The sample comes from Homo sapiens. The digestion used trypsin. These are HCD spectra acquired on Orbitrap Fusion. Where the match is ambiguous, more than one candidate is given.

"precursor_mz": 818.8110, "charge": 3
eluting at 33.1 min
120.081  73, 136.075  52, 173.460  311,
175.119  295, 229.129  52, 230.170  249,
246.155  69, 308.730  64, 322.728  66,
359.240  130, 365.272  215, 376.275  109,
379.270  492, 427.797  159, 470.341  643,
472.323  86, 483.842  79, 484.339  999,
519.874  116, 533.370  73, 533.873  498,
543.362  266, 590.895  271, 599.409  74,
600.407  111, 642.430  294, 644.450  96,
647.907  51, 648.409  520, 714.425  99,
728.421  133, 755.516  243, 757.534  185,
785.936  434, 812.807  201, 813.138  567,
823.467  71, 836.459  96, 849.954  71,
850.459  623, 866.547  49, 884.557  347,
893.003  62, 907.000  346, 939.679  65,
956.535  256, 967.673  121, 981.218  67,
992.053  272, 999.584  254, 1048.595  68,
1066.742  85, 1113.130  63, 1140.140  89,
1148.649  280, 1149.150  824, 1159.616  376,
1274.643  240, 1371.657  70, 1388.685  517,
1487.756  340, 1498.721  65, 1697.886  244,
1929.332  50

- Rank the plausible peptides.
  [+229.1629]-GK[+229.1629]LPIVNDC[+57.0215]DELVAIIAR
Assignment confidence: 0.99

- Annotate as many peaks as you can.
  175.119: y1, 246.155: y2, 359.240: y3, 472.323: y4, 543.362: y5, 642.430: y6, 755.516: y7, 884.557: y8, 999.584: y9, 1159.616: y10, 1274.643: y11, 1388.685: y12, 1487.756: y13, 1697.886: y15, 644.450: b2, 322.728: b2²⁺, 757.534: b3, 379.270: b3²⁺, 427.797: b4²⁺, 967.673: b5, 484.339: b5²⁺, 1066.742: b6, 533.873: b6²⁺, 590.895: b7²⁺, 648.409: b8²⁺, 728.421: b9²⁺, 785.936: b10²⁺, 850.459: b11²⁺, 907.000: b12²⁺, 956.535: b13²⁺, 992.053: b14²⁺, 1048.595: b15²⁺, 229.129: y2-NH3, 866.547: y8-H2O, 1371.657: y12-NH3, 939.679: a5, 812.807: precursor-H2O³⁺, 813.138: precursor-NH3³⁺, 230.170: intact tag

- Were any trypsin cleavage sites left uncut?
  1 missed: after K2.

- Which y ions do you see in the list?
  y1, y2, y3, y4, y5, y6, y7, y8, y9, y10, y11, y12, y13 and y15.